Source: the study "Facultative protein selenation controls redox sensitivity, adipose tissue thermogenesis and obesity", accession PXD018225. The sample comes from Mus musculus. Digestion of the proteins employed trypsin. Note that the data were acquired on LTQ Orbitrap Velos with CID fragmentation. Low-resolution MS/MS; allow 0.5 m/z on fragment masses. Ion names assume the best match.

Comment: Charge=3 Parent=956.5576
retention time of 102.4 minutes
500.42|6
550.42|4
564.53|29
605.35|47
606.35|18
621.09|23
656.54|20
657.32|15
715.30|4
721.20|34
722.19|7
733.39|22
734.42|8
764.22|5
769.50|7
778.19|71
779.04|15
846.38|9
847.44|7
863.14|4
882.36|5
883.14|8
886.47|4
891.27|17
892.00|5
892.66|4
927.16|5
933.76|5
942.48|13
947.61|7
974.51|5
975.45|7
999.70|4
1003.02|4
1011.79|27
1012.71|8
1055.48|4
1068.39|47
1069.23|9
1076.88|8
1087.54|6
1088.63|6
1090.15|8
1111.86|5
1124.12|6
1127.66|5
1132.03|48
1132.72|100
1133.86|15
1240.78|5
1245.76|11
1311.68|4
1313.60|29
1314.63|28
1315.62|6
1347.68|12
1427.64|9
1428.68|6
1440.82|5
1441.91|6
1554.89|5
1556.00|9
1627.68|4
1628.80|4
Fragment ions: 605.35 y5, 733.39 y6, 846.38 y7, 974.51 y8, 1087.54 y9, 1313.60 y11, 1427.64 y12, 1627.68 y14, 886.47 b4, 999.70 b5, 500.42 b5++, 1127.66 b6, 564.53 b6++, 1240.78 b7, 621.09 b7++, 1311.68 b8, 656.54 b8++, 1440.82 b9, 721.20 b9++, 1554.89 b10, 778.19 b10++, 891.27 b12++, 947.61 b13++, 1011.79 b14++, 1068.39 b15++, 1132.03 b16++, 1347.68 b20++, 715.30 y6-H2O, 606.35 y5 13C, 734.42 y6 13C, 1314.63 y11 13C, 1428.68 y12 13C, 1628.80 y14 13C
Likeliest peptide: (tmt)-K(tmt)VSLLQIAENPELQLQPEGFR
Probability: 99%
Other possibilities: n/a
Modified residues: a TMT 6/10/11-plex tag on the N-terminus and a TMT 6/10/11-plex tag on K1
Calculated monoisotopic mass: 2866.6322 Da
Precursor error: +6.5 ppm
Share of listed intensity explained: 64%
Bond coverage: 13 of 20
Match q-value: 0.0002
Protein: Kelch domain-containing protein 7A (Klhdc7a, A2APT9)
Organism: Mus musculus
Order not fixed by the main ion series: K1-L4, P11-E12, P17-F20